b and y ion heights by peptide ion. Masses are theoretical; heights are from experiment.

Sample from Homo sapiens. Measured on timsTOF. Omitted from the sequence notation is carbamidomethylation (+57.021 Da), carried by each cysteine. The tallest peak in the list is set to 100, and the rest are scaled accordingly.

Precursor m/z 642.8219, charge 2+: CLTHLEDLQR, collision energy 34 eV
375.170, 67 [b3];
416.262, 100 [y3];
512.229, 46 [b4];
531.289, 93 [y4];
625.313, 44 [b5];
660.331, 83 [y5];
773.415, 72 [y6];
869.382, 92 [b7];
910.474, 74 [y7];
1011.522, 54 [y8];
1110.525, 36 [b9]

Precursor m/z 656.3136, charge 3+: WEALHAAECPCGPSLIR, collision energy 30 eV
288.203, 96 [y2];
316.129, 35 [b2];
319.158, 89 [b5^2];
321.700, 40 [y6^2];
387.166, 50 [b3];
450.242, 75 [y8^2];
454.717, 72 [b8^2];
488.319, 78 [y4];
500.250, 60 [b4];
530.257, 63 [y9^2];
534.732, 69 [b9^2];
585.372, 100 [y5];
637.309, 28 [b5];
642.393, 94 [y6];
691.784, 71 [b12^2];
708.346, 83 [b6];
734.345, 27 [y13^2];
779.383, 28 [b7];
802.424, 99 [y7];
826.406, 41 [y15^2];
890.927, 31 [y16^2];
899.477, 53 [y8];
908.426, 98 [b8];
1068.457, 65 [b9];
1188.550, 21 [y10];
1330.624, 22 [y12];
1382.562, 32 [b12]

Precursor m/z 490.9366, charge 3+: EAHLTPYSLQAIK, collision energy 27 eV
260.197, 61 [y2];
331.234, 39 [y3];
338.146, 52 [b3];
450.217, 100 [b8^2];
451.230, 18 [b4];
459.293, 62 [y4];
552.278, 66 [b5];
572.377, 62 [y5];
649.330, 22 [b6];
659.409, 72 [y6];
812.394, 39 [b7];
822.472, 19 [y7];
899.426, 21 [b8];
919.525, 34 [y8]

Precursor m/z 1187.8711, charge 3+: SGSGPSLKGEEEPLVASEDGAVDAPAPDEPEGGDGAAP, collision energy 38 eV
289.114, 35 [b4];
430.193, 47 [y5];
487.215, 21 [y6];
544.236, 53 [y7];
586.283, 30 [b7];
673.279, 42 [y8];
684.836, 40 [b14^2];
714.378, 32 [b8];
734.370, 74 [b15^2];
769.888, 72 [b16^2];
770.332, 80 [y9];
771.400, 45 [b9];
877.926, 52 [b18^2];
899.374, 25 [y10];
900.442, 45 [b10];
935.439, 63 [b19^2];
963.950, 94 [b20^2];
999.469, 51 [b21^2];
1014.401, 40 [y11];
1049.003, 100 [b22^2];
1106.516, 46 [b23^2];
1111.454, 76 [y12];
1142.035, 63 [b24^2];
1158.527, 33 [b12];
1182.491, 80 [y13];
1226.080, 60 [b26^2];
1279.544, 22 [y14];
1350.581, 27 [y15];
1368.664, 22 [b14];
1396.641, 56 [b29^2];
1465.608, 14 [y16];
1467.733, 86 [b15];
1538.770, 17 [b16];
1545.207, 17 [y32^2];
1637.250, 53 [y34^2];
1688.253, 26 [b36^2]

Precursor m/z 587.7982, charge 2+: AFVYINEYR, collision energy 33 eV
318.181, 100 [b3];
338.182, 73 [y2];
581.268, 29 [y4];
694.352, 86 [y5];
857.415, 69 [y6];
956.484, 66 [y7]

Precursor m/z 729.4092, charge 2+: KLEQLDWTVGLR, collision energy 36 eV
288.203, 23 [y2];
345.224, 66 [y3];
371.229, 24 [b3];
444.293, 62 [y4];
499.287, 52 [b4];
545.341, 25 [y5];
612.372, 83 [b5];
727.398, 66 [b6];
731.420, 51 [y6];
846.447, 92 [y7];
959.531, 28 [y8];
1087.589, 37 [y9];
1113.594, 22 [b9];
1216.632, 100 [y10];
1329.716, 24 [y11]

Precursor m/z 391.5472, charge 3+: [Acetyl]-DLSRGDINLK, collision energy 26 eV
260.197, 59 [y2];
286.145, 100 [b5^2];
374.240, 59 [y3];
408.240, 57 [y7^2];
487.324, 66 [y4];
508.298, 63 [y9^2];
659.372, 97 [y6]

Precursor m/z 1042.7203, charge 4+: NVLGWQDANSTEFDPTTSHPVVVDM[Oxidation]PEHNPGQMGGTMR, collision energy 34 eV
327.203, 45 [b3];
570.303, 60 [b5];
698.362, 39 [b6];
779.832, 59 [y14^2];
884.426, 36 [b8];
985.948, 100 [y18^2];
998.469, 67 [b9];
1085.501, 63 [b10];
1315.591, 31 [b12]